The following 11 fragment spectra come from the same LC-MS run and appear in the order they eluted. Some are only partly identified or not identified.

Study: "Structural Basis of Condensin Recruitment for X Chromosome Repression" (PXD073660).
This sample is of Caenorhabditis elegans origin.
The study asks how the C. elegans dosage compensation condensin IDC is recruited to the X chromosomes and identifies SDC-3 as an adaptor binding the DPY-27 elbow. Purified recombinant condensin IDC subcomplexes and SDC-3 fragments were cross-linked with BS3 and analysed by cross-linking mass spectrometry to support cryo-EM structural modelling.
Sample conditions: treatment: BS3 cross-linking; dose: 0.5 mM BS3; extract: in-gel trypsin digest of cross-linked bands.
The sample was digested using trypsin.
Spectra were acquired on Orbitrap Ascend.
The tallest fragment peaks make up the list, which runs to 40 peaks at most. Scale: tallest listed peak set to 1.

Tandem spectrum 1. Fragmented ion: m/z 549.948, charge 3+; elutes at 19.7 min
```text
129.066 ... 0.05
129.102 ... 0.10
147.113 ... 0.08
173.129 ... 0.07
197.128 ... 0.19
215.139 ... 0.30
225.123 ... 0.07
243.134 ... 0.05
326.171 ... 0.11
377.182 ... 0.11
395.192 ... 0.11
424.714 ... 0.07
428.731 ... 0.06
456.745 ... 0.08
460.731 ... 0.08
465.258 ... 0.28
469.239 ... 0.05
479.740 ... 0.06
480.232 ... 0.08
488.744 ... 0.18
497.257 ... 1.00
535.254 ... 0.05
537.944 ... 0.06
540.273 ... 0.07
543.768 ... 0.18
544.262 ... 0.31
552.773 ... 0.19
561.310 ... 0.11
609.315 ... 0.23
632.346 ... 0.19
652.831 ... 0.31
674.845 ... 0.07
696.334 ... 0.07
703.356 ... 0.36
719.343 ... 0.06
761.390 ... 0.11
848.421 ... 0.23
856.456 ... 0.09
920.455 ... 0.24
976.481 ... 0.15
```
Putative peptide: unassigned
Precursor neutral mass: 1646.822 Da

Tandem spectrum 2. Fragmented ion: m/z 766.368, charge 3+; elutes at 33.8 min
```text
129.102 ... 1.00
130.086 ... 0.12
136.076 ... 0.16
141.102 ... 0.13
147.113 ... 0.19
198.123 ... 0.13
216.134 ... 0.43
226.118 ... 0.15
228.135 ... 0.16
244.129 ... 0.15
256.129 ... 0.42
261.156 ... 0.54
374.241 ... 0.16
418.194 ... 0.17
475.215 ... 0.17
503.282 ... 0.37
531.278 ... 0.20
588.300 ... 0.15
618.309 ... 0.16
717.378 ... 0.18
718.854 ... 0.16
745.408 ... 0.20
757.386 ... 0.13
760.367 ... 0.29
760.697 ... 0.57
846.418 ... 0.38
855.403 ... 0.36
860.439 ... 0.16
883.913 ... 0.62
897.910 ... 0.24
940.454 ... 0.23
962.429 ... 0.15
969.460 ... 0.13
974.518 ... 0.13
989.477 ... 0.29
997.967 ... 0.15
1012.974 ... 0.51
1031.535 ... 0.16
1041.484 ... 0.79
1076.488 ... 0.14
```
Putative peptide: SKSDIGSADNYQK[Carbamidomethyl]EVDEINK
Conf.: 65%
Precursor neutral mass: 2296.082 Da
Marked peaks:
  129.102 y(1)-H2O
  130.086 y(1)-NH3
  136.076 immonium Y
  147.113 y(1)
  198.123 b(2)-H2O
  216.134 b(2)
  228.135 internal IN
  244.129 y(2)-NH3
  261.156 y(2)
  374.241 y(3)
  418.194 b(4)
  503.282 y(4)
  531.278 b(5)
  588.300 b(6)
  618.309 y(5)
  717.378 y(6)
  718.854 y(11)++
  760.367 p-H2O+++
  760.697 p-NH3+++
  846.418 y(7)
  855.403 y(14)++
  883.913 y(15)++
  897.910 b(16)++
  940.454 y(16)++
  962.429 b(17)++
  997.967 y(17)++
  1031.535 y(8)
  1041.484 y(18)++

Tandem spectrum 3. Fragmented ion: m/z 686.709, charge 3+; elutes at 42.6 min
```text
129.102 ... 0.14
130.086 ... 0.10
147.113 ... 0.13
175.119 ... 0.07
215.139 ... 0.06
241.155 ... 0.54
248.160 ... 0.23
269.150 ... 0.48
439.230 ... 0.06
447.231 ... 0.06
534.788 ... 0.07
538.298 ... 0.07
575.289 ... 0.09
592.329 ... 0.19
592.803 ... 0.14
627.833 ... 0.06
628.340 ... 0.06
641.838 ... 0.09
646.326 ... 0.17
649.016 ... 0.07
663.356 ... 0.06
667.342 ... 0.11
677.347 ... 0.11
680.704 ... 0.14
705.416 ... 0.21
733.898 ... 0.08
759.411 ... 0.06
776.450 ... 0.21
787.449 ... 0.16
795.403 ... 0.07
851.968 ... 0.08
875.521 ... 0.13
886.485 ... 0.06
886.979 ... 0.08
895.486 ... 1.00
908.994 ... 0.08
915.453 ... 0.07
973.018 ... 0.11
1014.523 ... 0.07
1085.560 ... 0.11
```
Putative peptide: [Delta:H(2)C(2)]-IESEGLRKEDVAIGSSITK
Conf.: 50%
Precursor neutral mass: 2057.105 Da
Marked peaks:
  129.102 y(1)-H2O
  130.086 y(1)-NH3
  147.113 y(1)
  215.139 internal IT
  241.155 a(2)
  248.160 y(2)
  269.150 b(2)
  534.788 b(9)++
  592.329 y(6)
  641.838 b(11)++
  677.347 b(12)++
  680.704 p-H2O+++
  705.416 y(7)
  733.898 b(13)++
  776.450 y(8)
  787.449 y(15)++
  851.968 y(16)++
  875.521 y(9)
  886.485 y(17)-H2O++
  886.979 y(17)-NH3++
  895.486 y(17)++

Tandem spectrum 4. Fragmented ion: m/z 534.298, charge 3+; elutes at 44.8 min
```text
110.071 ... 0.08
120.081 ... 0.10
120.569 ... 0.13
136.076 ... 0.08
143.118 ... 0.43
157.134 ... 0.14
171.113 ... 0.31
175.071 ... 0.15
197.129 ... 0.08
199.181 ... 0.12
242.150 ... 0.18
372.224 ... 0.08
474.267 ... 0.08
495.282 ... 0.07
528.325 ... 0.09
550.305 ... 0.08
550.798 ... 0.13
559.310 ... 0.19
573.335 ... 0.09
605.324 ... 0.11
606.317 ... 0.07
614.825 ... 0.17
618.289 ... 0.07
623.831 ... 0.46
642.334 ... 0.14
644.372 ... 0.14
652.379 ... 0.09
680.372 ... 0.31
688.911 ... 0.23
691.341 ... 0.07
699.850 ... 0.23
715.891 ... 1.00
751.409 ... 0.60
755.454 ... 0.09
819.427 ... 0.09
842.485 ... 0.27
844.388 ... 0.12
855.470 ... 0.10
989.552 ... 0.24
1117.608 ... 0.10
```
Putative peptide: VAALEQFSNLRPNK[Methyl]
Conf.: 85%
PTMs: methylation on K14
Calculated mass: 1599.8733 Da
Species: Caenorhabditis elegans
Precursor neutral mass: 1599.872 Da
Marked peaks:
  120.081 immonium F
  143.118 a(2)
  171.113 b(2)
  242.150 b(3)
  372.224 y(3)
  495.282 y(8)++
  528.325 y(4)
  550.305 y(9)-H2O++
  550.798 y(9)-NH3++
  559.310 y(9)++
  614.825 y(10)-H2O++
  623.831 y(10)++
  680.372 y(11)++
  715.891 y(12)++
  751.409 y(13)++
  755.454 y(6)
  842.485 y(7)
  989.552 y(8)
  1117.608 y(9)

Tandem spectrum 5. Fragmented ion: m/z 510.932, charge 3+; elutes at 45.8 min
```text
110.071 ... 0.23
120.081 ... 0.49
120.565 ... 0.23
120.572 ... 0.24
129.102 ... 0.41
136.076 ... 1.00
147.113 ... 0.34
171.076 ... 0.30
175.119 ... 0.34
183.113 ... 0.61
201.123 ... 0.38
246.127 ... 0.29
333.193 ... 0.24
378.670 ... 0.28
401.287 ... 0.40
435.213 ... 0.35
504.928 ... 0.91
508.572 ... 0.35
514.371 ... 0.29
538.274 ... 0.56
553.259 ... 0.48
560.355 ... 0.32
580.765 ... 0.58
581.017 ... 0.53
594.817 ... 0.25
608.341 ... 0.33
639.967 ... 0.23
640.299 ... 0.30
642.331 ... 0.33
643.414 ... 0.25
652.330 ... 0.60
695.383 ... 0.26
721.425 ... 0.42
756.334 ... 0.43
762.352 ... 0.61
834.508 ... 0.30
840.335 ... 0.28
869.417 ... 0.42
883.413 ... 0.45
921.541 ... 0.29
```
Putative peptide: QVDLDD[Carbamidomethyl]DIVKWK
Conf.: 30%
Close rivals: QVDLDDD[Carbamidomethyl]IVKWK 30%; QVDLD[Carbamidomethyl]DDIVKWK 10%
Same sequence; the site is what is uncertain.
Precursor neutral mass: 1529.774 Da
Marked peaks for the leading candidate:
  129.102 y(1)-H2O
  147.113 y(1)
  333.193 y(2)
  504.928 p-H2O+++
  538.274 y(8)++
  553.259 b(5)-H2O
  560.355 y(4)
  594.817 y(9)++
  652.330 y(10)++
  840.335 b(7)-H2O

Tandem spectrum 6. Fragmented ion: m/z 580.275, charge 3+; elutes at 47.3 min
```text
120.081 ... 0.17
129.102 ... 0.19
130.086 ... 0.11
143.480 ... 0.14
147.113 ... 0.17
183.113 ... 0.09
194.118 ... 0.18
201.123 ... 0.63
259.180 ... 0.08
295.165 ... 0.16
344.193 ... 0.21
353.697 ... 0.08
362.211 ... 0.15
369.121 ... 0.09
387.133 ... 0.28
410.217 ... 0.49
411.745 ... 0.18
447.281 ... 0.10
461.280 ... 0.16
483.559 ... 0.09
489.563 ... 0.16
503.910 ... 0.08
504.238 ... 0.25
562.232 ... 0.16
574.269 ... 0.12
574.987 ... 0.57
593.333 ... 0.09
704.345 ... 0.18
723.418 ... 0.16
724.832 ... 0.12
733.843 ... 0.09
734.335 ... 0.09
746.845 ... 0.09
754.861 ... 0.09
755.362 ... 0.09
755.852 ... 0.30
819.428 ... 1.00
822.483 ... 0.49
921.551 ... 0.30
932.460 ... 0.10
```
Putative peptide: DIPDDEIEREITAAK plus an aluminium ion in place of three protons (+23.958 Da), site not determined
Conf.: 40%
Precursor neutral mass: 1737.803 Da
Marked peaks:
  129.102 y(1)-H2O
  130.086 y(1)-NH3
  147.113 y(1)
  201.123 a(2)
  504.238 y(13)+++
  574.269 p-H2O+++
  746.845 y(13)-H2O++
  755.852 y(13)++

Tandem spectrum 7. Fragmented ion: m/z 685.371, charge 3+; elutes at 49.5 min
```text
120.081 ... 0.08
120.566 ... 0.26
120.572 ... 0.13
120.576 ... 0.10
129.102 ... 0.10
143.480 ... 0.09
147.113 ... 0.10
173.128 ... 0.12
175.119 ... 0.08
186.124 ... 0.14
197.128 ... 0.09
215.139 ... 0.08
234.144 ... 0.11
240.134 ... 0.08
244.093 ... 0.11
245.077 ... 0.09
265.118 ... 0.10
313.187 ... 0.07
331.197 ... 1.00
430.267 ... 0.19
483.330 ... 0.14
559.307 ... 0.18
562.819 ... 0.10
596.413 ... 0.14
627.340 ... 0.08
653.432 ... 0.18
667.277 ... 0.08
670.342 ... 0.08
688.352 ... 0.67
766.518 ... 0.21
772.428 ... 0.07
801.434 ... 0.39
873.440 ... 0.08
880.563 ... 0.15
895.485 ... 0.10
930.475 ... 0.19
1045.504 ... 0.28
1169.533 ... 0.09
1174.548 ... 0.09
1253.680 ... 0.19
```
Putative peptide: [Carbamidomethyl]-IAKILGLNEDEIEEVPSK
Conf.: 55%
Close rivals: IAK[Carbamidomethyl]ILGLNEDEIEEVPSK 15%
Same sequence; the site is what is uncertain.
Precursor neutral mass: 2053.091 Da
Marked peaks for the leading candidate:
  129.102 y(1)-H2O
  147.113 y(1)
  197.128 internal VP
  234.144 y(2)
  244.093 internal NE
  245.077 internal ED
  313.187 y(3)-H2O
  331.197 y(3)
  430.267 y(4)
  483.330 b(4)
  559.307 y(5)
  562.819 b(10)++
  596.413 b(5)
  627.340 b(11)++
  653.432 b(6)
  670.342 y(6)-H2O
  688.352 y(6)
  766.518 b(7)
  801.434 y(7)
  880.563 b(8)
  930.475 y(8)
  1045.504 y(9)
  1174.548 y(10)
  1253.680 b(11)

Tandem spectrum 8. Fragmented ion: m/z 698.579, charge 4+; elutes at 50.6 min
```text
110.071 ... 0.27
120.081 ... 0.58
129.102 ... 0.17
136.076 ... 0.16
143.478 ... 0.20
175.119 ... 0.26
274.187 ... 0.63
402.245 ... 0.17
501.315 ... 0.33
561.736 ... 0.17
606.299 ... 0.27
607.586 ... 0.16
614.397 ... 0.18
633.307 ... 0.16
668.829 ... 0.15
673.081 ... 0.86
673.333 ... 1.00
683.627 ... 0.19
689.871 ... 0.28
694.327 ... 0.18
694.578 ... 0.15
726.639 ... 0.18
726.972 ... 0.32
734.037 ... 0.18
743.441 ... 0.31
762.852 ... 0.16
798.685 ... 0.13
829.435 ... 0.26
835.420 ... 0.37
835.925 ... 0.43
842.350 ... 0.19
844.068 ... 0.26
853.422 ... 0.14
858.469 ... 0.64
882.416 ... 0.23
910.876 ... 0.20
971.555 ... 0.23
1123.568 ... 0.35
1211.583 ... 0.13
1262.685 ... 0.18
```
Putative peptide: FDNT[Dehydrated]DKRC[Carbamidomethyl]SPFGM[Oxidation]EHLDEIVVQR
Conf.: 10%
Close rivals: FDNTDKRC[Carbamidomethyl]S[Dehydrated]PFGM[Oxidation]EHLDEIVVQR 10%; FD[Dehydrated]NTDKRC[Carbamidomethyl]SPFGM[Oxidation]EHLDEIVVQR 5%; FDNTD[Dehydrated]KRC[Carbamidomethyl]SPFGM[Oxidation]EHLDEIVVQR 5%
Same sequence; the site is what is uncertain.
Precursor neutral mass: 2790.287 Da
Marked peaks for the leading candidate:
  110.071 immonium H
  120.081 immonium F
  175.119 y(1)
  402.245 y(3)
  501.315 y(4)
  607.586 b(15)+++
  614.397 y(5)
  683.627 b(17)+++
  694.327 p-NH3++++
  694.578 p-NH3++++ 13C
  726.639 b(18)+++
  726.972 b(18)+++ 13C
  743.441 y(6)
  842.350 b(14)++
  858.469 y(7)
  910.876 b(15)++
  971.555 y(8)

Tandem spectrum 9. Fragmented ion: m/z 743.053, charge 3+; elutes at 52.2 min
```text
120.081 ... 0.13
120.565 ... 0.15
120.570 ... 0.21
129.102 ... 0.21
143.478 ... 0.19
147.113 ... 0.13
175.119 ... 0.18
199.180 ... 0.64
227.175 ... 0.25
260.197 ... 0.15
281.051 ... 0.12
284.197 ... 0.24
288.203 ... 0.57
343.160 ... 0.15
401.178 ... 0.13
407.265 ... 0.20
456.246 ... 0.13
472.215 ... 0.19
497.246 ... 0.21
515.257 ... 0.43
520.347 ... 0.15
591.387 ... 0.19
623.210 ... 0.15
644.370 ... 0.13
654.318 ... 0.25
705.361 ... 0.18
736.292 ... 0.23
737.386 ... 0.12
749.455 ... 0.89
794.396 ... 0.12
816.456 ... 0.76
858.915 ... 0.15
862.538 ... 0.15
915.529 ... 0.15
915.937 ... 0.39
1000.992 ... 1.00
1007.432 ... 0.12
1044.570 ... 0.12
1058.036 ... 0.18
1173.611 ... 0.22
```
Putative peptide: ILGLNEDE[Carbamidomethyl]IEEVPSKTDLR
Conf.: 35%
Close rivals: ILGLNED[Carbamidomethyl]EIEEVPSKTDLR 35%
Same sequence; the site is what is uncertain.
Precursor neutral mass: 2226.137 Da
Marked peaks for the leading candidate:
  175.119 y(1)
  199.180 a(2)
  227.175 b(2)
  284.197 b(3)
  288.203 y(2)
  705.361 y(18)+++
  794.396 y(13)++
  816.456 y(7)
  858.915 y(14)++
  915.529 y(8)
  915.937 y(15)++
  1000.992 y(17)++
  1044.570 y(9)
  1173.611 y(10)

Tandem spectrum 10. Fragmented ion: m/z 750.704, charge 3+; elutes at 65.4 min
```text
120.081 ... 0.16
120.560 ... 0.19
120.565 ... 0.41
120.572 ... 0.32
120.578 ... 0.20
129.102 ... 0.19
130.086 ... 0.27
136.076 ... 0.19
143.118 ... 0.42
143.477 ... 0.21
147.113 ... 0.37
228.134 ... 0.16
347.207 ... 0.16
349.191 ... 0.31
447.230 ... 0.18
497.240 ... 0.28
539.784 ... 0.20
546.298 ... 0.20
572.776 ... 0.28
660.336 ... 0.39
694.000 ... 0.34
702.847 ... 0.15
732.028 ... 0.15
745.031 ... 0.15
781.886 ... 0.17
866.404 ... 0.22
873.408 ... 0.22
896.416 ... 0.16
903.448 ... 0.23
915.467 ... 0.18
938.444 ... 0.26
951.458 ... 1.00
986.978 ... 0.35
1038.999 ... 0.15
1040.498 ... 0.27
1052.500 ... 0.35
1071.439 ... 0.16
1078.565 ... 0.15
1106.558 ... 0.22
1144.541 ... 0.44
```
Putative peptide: GLGFLQEIPIPSNWPVDAMK + a calcium ion in place of two protons (+37.947 Da) (site open)
Conf.: 40%
Precursor neutral mass: 2249.090 Da
Marked peaks:
  120.081 immonium F
  129.102 y(1)-H2O
  130.086 y(1)-NH3
  143.118 a(2)
  147.113 y(1)
  228.134 b(3)
  349.191 y(3)
  572.776 y(10)++
  660.336 y(6)
  694.000 y(18)+++
  745.031 p-NH3+++
  896.416 b(8)
  938.444 y(16)++
  1040.498 y(18)++
  1078.565 a(10)
  1106.558 b(10)
  1144.541 y(10)

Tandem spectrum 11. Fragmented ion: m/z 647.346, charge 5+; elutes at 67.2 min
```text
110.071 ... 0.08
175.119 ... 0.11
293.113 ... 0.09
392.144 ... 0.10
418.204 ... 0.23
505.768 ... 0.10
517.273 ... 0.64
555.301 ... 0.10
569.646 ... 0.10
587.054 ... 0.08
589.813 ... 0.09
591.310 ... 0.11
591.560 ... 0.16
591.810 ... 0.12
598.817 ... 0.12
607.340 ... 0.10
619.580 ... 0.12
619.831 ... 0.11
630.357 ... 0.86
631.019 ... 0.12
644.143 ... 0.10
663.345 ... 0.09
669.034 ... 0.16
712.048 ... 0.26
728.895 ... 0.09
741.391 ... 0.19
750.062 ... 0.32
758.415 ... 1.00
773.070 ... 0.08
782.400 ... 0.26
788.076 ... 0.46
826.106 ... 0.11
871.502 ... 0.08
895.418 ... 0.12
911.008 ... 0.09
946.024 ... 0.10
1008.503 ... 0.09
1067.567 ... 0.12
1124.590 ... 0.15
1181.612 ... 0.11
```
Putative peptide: MGETVRPSSIVSVLLHIANENNLQIVQDR
Conf.: 40%
Precursor neutral mass: 3231.694 Da
Marked peaks:
  110.071 immonium H
  175.119 y(1)
  418.204 y(3)
  517.273 y(4)
  569.646 b(16)+++
  607.340 b(17)+++
  630.357 y(5)
  631.019 b(18)+++
  663.345 b(13)-H2O++
  669.034 b(19)+++
  712.048 b(20)+++
  728.895 b(14)++
  741.391 y(6)-NH3
  750.062 b(21)+++
  758.415 y(6)
  788.076 b(22)+++
  871.502 y(7)
  946.024 b(18)++
  1067.567 b(20)++
  1124.590 b(21)++
  1181.612 b(22)++